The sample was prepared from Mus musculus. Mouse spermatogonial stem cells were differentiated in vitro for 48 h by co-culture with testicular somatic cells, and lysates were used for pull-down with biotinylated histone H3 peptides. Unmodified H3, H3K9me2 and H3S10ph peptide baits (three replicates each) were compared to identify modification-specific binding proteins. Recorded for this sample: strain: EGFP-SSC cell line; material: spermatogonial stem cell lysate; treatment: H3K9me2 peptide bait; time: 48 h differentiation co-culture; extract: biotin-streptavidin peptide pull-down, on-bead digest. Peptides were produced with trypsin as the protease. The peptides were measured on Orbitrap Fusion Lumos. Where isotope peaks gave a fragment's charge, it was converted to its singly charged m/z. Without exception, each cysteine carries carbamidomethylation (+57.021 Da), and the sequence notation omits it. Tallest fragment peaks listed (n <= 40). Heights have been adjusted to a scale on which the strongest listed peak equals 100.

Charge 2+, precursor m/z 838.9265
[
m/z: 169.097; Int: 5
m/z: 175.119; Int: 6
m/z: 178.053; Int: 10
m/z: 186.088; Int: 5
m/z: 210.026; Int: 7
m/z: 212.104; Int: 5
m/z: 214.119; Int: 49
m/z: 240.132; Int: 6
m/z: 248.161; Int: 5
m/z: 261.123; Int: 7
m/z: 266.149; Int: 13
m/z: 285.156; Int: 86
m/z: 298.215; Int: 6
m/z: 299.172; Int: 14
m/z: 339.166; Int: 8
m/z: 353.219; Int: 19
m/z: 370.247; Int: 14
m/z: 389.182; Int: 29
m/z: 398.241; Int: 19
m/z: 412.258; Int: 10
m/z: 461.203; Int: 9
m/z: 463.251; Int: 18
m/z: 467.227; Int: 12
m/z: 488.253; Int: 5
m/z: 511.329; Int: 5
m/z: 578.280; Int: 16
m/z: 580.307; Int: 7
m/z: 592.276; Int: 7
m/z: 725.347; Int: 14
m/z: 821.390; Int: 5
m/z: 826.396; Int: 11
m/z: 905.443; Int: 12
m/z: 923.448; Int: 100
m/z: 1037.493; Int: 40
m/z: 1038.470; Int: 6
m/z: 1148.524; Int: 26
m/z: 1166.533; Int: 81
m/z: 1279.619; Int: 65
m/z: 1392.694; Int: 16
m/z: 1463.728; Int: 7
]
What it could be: {"VNALIENPTFDSQTK": 0.99}
Chemical formula: C73H117N19O26; Error: -1.9 ppm; Explained intensity: 81%; Cleavages seen: 11 of 14; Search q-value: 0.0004; Protein match: DNA topoisomerase 2-alpha (Top2a, Q01320); Species: Mus musculus; Specificity: one end was not made by the enzyme; Order taken from the database: V1-N2, S12-Q13, T14-K15
Interpreted peaks: 248.161 [y2]; 463.251 [y4]; 578.280 [y5]; 725.347 [y6]; 826.396 [y7]; 923.448 [y8]; 1037.493 [y9]; 1166.533 [y10]; 1279.619 [y11]; 1392.694 [y12]; 1463.728 [y13]; 214.119 [b2]; 285.156 [b3]; 398.241 [b4]; 511.329 [b5]; 905.443 [y8-H2O]; 1148.524 [y10-H2O]; 370.247 [a4]; 186.088 [internal NA]; 212.104 [internal NP]; 298.215 [internal ALI]; 299.172 [internal NAL]; 412.258 [internal NALI]; 461.203 [internal PTFD]